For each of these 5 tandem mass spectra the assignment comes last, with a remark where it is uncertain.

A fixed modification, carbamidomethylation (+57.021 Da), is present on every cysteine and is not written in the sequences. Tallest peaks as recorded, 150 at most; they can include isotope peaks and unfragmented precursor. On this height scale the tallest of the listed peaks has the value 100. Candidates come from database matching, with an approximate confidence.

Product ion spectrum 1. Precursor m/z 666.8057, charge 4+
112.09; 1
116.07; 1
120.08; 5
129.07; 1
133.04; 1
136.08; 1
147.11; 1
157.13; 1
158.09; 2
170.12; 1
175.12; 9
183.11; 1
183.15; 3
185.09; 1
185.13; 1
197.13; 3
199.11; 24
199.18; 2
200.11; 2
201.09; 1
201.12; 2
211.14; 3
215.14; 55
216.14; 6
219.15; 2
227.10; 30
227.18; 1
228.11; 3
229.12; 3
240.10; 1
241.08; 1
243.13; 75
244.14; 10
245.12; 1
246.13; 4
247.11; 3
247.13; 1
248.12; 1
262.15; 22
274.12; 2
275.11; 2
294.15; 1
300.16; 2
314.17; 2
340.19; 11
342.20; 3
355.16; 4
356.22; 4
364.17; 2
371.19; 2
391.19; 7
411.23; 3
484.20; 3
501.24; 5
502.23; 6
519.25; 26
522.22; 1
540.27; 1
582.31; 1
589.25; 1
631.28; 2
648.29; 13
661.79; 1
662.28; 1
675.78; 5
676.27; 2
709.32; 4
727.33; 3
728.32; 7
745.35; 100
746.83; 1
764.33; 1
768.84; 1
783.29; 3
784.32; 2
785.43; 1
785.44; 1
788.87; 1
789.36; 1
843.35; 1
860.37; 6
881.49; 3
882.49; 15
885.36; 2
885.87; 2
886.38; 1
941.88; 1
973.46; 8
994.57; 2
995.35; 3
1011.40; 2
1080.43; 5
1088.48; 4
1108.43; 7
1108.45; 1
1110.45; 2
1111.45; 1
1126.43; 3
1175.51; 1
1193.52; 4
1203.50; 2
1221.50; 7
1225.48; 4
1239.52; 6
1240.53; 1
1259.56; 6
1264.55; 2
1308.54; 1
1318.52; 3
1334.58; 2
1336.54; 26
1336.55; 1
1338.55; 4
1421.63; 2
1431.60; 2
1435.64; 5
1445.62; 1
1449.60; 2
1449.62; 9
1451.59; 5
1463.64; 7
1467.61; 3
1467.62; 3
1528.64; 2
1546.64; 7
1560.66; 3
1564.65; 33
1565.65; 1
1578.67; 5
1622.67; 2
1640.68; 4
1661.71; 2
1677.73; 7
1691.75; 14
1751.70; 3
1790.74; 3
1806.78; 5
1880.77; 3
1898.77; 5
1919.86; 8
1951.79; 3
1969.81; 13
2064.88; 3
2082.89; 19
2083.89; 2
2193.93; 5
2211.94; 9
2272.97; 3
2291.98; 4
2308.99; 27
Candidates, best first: unidentified

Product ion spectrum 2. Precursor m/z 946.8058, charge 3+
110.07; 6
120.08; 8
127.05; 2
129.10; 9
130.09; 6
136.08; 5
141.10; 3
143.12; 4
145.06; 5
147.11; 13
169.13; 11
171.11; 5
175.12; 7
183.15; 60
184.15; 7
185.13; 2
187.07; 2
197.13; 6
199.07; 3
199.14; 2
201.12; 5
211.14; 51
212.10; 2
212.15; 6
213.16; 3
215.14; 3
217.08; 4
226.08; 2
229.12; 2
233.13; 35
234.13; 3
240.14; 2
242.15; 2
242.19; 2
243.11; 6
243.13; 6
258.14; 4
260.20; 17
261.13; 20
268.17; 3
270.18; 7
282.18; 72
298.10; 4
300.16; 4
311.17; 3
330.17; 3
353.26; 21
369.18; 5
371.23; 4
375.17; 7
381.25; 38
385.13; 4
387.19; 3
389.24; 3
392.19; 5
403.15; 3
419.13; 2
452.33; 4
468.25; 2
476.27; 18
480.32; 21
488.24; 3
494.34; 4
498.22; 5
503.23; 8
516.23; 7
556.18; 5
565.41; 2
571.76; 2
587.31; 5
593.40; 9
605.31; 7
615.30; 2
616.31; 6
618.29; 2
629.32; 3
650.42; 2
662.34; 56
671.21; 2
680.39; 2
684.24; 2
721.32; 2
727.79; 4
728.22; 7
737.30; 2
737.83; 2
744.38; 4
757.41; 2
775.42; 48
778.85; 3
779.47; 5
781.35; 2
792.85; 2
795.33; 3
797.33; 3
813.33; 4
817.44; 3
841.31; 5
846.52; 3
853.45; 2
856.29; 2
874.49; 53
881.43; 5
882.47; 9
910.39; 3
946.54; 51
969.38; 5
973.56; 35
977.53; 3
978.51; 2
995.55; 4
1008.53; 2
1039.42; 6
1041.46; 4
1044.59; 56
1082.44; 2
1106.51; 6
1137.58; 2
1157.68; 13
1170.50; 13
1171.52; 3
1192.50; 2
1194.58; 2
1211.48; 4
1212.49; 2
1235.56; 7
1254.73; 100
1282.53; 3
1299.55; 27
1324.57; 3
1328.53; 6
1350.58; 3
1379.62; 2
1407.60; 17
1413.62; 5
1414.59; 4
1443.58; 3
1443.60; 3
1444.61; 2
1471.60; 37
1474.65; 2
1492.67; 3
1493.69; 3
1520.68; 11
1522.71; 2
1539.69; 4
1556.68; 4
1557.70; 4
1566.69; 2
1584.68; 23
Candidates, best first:
1. M[+15.9949]LNQLQHCEEN[+0.9840]GIPLAVVLGESELK (confidence 90%)
Precursor mass error: +0.6 ppm | Cleavages seen: 22 of 24
Annotated peaks: 110.07 imm H, 129.10 y1-H2O, 130.09 y1-NH3, 143.12 int. GI-CO, 147.11 y1, 171.11 int. GI, 183.15 int. IP-CO, 184.15 int. IP-CO isotope, 185.13 int. LA, 187.07 int. GE, 197.13 b2-CH4SO, 199.07 int. ES-H2O, 199.14 int. VV, 211.14 int. IP, 212.15 int. IP isotope, 213.16 int. VL, 215.14 int. EL-CO, 217.08 int. ES, 233.13 a2, 234.13 a2 isotope, 242.15 int. QL, 242.19 y2-H2O, 243.11 int. NQ, 243.13 int. EL, 260.20 y2, 261.13 b2, 268.17 int. GIP, 270.18 int. AVV, 282.18 int. PLA, 298.10 int. HC, 300.16 int. LGE, 311.17 b3-CH4SO, 330.17 int. SEL, 371.23 y3-H2O, 375.17 b3, 381.25 int. GIPL, 387.19 int. LGES, 389.24 y3, 403.15 int. GESE, 419.13 int. CEE, 476.27 y4, 480.32 int. PLAVV, 503.23 b4, 556.18 int. HCEE, 587.31 y5-H2O, 593.40 int. PLAVVL, 605.31 y5, 616.31 b5, 662.34 y6, 727.79 b12-NH3 2+, 744.38 b6, 757.41 y7-H2O, 775.42 y7, 792.85 b13 2+, 817.44 b7-CH4SO, 874.49 y8, 881.43 b7, 973.56 y9, 1041.46 b8, 1044.59 y10, 1157.68 y11, 1170.50 b9, 1254.73 y12, 1282.53 b10-NH3, 1299.55 b10, 1350.58 b11-CH4SO, 1407.60 b12-CH4SO, 1443.60 a12, 1444.61 a12 isotope, 1471.60 b12, 1520.68 b13-CH4SO, 1556.68 a13, 1584.68 b13

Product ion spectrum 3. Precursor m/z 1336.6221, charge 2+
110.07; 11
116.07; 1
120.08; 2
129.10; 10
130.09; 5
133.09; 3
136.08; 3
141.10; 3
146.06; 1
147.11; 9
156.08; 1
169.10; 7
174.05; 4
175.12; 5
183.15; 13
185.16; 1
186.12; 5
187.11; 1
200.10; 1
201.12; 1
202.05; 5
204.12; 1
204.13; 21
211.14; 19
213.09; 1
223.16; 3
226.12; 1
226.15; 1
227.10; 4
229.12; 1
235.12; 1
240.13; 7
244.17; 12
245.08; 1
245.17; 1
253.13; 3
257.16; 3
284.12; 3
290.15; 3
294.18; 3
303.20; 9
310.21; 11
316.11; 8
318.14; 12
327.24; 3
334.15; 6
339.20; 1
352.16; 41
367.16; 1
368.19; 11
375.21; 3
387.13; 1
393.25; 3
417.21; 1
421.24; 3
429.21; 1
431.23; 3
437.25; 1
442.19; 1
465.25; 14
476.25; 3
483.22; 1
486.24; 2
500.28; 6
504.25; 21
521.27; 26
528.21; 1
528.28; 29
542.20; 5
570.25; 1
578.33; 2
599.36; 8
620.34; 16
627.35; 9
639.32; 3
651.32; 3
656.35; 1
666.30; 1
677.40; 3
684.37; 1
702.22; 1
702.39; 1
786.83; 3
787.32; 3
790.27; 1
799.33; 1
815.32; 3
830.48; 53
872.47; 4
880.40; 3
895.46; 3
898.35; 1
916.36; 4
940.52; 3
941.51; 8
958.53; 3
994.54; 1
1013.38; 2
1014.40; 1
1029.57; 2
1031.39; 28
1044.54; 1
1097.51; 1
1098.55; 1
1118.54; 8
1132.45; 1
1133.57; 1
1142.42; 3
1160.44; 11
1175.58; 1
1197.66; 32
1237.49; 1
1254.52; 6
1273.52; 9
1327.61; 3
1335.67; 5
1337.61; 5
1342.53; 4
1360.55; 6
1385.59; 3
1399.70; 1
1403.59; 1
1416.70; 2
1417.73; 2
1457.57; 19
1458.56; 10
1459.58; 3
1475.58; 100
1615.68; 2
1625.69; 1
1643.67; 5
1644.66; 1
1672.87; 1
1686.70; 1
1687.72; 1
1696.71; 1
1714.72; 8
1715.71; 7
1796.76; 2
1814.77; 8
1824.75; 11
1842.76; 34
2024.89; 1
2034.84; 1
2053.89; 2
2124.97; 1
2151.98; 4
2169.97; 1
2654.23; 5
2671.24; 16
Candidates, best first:
1. DVHIWNDMNEPSVFNGPEITMPK isolated at M+2 (confidence 85%)
2. something unlisted (confidence 15%)
Cleavages seen: 11 of 22
Annotated peaks: 110.07 imm H, 120.08 imm F, 129.10 y1-H2O, 130.09 y1-NH3, 147.11 y1, 187.11 a2, 226.15 y2-H2O, 244.17 y2, 245.17 y2 isotope, 334.15 b3-H2O, 352.16 b3, 375.21 y3, 465.25 b4, 476.25 y4, 651.32 b5, 872.47 y8, 880.40 b7, 1133.57 y10, 1237.49 b10-NH3, 1254.52 b10, 1399.70 y13-NH3, 1416.70 y13

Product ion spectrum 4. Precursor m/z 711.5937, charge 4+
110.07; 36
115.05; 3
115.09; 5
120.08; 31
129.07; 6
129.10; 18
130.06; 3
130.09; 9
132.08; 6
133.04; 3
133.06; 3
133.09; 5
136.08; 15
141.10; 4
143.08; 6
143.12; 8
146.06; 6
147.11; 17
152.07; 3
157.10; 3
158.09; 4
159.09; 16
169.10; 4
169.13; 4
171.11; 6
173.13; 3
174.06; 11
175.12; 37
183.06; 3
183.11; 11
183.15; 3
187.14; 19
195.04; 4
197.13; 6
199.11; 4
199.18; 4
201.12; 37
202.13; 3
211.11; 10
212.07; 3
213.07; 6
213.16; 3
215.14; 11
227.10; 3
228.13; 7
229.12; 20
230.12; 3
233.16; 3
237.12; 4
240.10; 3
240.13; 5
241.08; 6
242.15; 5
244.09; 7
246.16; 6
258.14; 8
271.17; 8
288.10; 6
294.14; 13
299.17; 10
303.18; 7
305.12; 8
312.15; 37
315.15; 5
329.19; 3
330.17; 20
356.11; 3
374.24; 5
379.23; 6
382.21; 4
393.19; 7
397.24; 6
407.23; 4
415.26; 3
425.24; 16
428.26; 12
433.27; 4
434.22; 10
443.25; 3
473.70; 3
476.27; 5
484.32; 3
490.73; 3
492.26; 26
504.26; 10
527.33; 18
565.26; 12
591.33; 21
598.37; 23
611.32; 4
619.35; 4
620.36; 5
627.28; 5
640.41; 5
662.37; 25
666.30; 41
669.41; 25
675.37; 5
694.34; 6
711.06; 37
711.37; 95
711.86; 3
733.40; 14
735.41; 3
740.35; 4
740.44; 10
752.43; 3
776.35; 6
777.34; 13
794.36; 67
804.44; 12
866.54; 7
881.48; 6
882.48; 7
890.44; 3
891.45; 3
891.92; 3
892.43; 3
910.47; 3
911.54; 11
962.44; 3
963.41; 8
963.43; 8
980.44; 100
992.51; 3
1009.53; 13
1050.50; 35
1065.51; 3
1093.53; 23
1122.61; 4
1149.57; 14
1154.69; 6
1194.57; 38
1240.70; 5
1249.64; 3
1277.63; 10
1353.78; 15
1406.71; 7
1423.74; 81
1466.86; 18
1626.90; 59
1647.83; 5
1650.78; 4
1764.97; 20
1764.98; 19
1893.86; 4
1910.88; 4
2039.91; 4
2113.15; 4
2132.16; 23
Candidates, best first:
1. NW[+3.9949]GDAAVSLHHISAGFDQEAAAVVM[+15.9949]AR (confidence 40%)
2. something unlisted (confidence 60%)
Annotated peaks: 110.07 imm H, 120.08 imm F, 158.09 y1-NH3, 159.09 imm W, 175.12 y1, 246.16 y2, 288.10 b2-NH3, 305.12 b2, 329.19 y3-CH4SO, 393.19 y3, 428.26 y4-CH4SO, 492.26 y4, 527.33 y5-CH4SO, 591.33 y5, 598.37 y6-CH4SO, 662.37 y6, 669.41 y7-CH4SO, 733.40 y7, 740.44 y8-CH4SO, 804.44 y8, 891.92 b17 2+, 1893.86 b18-NH3, 1910.88 b18, 2039.91 b19

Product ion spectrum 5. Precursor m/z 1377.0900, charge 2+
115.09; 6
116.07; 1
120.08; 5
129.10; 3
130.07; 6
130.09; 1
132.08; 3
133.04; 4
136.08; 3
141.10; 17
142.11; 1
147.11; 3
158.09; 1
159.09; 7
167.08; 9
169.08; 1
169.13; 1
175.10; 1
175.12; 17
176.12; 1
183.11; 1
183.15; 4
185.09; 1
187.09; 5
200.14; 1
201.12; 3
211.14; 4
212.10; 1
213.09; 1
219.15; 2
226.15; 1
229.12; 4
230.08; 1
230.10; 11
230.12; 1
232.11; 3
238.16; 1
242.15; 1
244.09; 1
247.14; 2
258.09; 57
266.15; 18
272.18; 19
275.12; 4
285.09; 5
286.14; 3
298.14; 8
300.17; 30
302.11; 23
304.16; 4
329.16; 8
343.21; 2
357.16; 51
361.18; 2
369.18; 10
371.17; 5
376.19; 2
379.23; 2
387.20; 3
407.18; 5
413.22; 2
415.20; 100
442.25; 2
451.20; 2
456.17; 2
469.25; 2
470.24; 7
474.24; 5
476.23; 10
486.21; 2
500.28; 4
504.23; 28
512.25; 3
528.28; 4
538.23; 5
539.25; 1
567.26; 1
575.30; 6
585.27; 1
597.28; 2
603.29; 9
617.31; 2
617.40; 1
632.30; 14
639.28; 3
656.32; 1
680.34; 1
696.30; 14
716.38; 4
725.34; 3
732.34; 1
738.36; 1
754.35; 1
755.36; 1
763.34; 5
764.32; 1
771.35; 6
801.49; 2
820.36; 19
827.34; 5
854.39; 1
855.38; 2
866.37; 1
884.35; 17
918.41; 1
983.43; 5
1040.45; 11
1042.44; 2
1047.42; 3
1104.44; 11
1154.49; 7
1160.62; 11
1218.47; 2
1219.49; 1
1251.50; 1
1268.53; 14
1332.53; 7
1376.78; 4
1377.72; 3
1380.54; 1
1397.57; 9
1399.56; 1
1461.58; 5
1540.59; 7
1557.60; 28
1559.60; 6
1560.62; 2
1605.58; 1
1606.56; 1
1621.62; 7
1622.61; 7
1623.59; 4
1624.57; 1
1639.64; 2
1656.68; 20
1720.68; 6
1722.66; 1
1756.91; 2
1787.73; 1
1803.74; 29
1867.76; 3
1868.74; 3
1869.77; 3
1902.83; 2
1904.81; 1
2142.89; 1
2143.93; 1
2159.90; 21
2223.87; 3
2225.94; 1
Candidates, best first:
1. LWDLPCVFVCENNGYGMGTSM[+15.9949]ER isolated at M+2 (confidence 99%)
Cleavages seen: 19 of 22
Annotated peaks: 120.08 imm F, 133.04 imm C(cam), 136.08 imm Y, 158.09 y1-NH3, 159.09 imm W, 175.12 y1, 176.12 y1 isotope, 272.18 a2, 300.17 b2, 304.16 y2, 357.16 int. PCV, 371.17 int. LPC, 387.20 a3, 407.18 int. CVF, 415.20 b3, 451.20 y3, 470.24 int. LPCV, 486.21 int. DLPC, 500.28 a4, 504.23 int. PCVF, 512.25 int. WDLP, 528.28 b4, 538.23 y4, 603.29 int. PCVFV, 632.30 y6-CH4SO, 639.28 y5, 696.30 y6, 763.34 y7-CH4SO, 820.36 y8-CH4SO, 827.34 y7, 884.35 y8, 983.43 y9-CH4SO, 1040.45 y10-CH4SO, 1047.42 y9, 1104.44 y10, 1154.49 y11-CH4SO, 1218.47 y11, 1268.53 y12-CH4SO, 1332.53 y12, 1397.57 y13-CH4SO, 1461.58 y13, 1557.60 y14-CH4SO, 1621.62 y14, 1656.68 y15-CH4SO, 1720.68 y15, 1803.74 y16-CH4SO, 1867.76 y16, 2159.90 y19-CH4SO, 2223.87 y19

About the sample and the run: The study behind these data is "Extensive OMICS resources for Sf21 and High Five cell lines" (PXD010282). Species listed for the study: Spodoptera frugiperda and Trichoplusia ni. Proteins were subjected to digestion with trypsin. Charge deconvolution was applied to those fragments whose charge was readable.